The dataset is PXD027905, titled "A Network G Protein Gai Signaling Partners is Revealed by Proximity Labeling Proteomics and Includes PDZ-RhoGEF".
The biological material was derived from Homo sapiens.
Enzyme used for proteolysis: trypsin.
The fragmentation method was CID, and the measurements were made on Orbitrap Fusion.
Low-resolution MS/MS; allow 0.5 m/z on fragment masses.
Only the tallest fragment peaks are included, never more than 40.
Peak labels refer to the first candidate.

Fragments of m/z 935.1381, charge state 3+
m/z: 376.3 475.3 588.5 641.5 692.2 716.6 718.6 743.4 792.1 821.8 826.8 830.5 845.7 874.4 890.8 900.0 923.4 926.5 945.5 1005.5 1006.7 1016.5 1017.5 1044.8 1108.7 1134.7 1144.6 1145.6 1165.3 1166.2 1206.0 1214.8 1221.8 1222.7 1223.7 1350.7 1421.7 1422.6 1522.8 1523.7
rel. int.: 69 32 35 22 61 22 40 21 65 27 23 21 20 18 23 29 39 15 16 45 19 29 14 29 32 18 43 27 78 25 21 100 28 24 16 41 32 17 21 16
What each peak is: 376.3 is y1; 475.3 is y2; 588.5 is y3; 716.6 is y4; 1005.5 is y6; 1134.7 is y7; 1221.8 is y8; 1350.7 is y9; 1421.7 is y10; 1522.8 is y11; 830.5 is y12++; 743.4 is b5; 874.4 is b6; 945.5 is b7; 1016.5 is b8; 1144.6 is b9; 641.5 is b10++; 692.2 is b11++; 792.1 is b13++; 900.0 is b15++; 1044.8 is b17++; 1108.7 is b18++; 1165.3 is b19++; 1214.8 is b20++; 718.6 is b12-H2O++; 890.8 is b15-H2O++; 1006.7 is y6 M+1; 1017.5 is b8 M+1; 1145.6 is b9 M+1; 1222.7 is y8 M+1; 1422.6 is y10 M+1; 1523.7 is y11 M+1
Potential peptides:
* (tmt)-ELAEAMAAQHTAESEC(cam)EQLVK(tmt) | 99%
PTMs: a TMT 6/10/11-plex tag on the N-terminus, carbamidomethylation on C16 and a TMT 6/10/11-plex tag on K21
Molecular formula: C112[13C]8H197N29[15N]2O41S2
Precursor error: -0.3 ppm
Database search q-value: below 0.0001
Protein match: Nuclear mitotic apparatus protein 1 (NUMA1, Q14980)
Location: 788-808